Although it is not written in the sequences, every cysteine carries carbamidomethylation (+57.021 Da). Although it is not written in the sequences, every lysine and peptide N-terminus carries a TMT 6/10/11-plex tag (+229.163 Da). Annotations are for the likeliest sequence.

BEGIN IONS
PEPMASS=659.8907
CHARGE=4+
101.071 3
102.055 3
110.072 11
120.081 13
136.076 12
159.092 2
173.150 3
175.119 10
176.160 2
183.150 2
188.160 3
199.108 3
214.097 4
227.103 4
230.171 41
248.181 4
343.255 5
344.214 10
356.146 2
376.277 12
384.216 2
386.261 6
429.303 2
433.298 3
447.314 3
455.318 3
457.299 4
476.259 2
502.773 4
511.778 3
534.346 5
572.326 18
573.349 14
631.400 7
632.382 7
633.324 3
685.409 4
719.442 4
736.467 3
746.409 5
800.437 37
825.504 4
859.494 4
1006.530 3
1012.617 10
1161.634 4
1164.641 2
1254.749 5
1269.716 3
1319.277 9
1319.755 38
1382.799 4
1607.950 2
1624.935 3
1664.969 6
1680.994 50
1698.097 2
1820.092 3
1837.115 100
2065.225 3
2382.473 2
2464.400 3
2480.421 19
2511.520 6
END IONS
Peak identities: 101.071 = immonium Q | 102.055 = immonium E | 120.081 = immonium F | 136.076 = immonium Y | 175.119 = y1 | 230.171 = intact tag | 344.214 = b1 | 429.303 = a2 | 455.318 = PK internal | 457.299 = b2 | 572.326 = b3 | 685.409 = b4 | 719.442 = y4-17 | 736.467 = y4 | 800.437 = b5 | 825.504 = PKLQE internal | 1012.617 = y6 | 1254.749 = b7 | 1269.716 = y8 | 1382.799 = y9 | 1624.935 = b10 | 1820.092 = y11-17 | 1837.115 = y11 | 2065.225 = y13
Rank 1: NLDIDPKLQEYLGKFR [secure]
Explained intensity: 53%; Cleavages seen: 10 of 15; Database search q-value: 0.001; Source protein: La-related protein 1 (LARP1, Q6PKG0); Location: 1004-1019; Taxon: Homo sapiens; Order taken from the database: P6-K7, Q9-E10, Y11-L12, G13-F15

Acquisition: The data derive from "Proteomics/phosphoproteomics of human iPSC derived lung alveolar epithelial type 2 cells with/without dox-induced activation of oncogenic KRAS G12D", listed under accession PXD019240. The sample analysed here came from Homo sapiens. Conditions of this sample: strain: iPSC line with NKX2-1 GFP and SFTPC tdTomato reporters; material: iPSC-derived alveolar epithelial type 2 cells; genotype: doxycycline-inducible KRAS G12D in AAVS1; extract: whole proteome; tmt mix: doxycycline vs vehicle. Protease: trypsin. MS used: Q Exactive HF-X. Note that fragments of known charge are reported as if singly charged.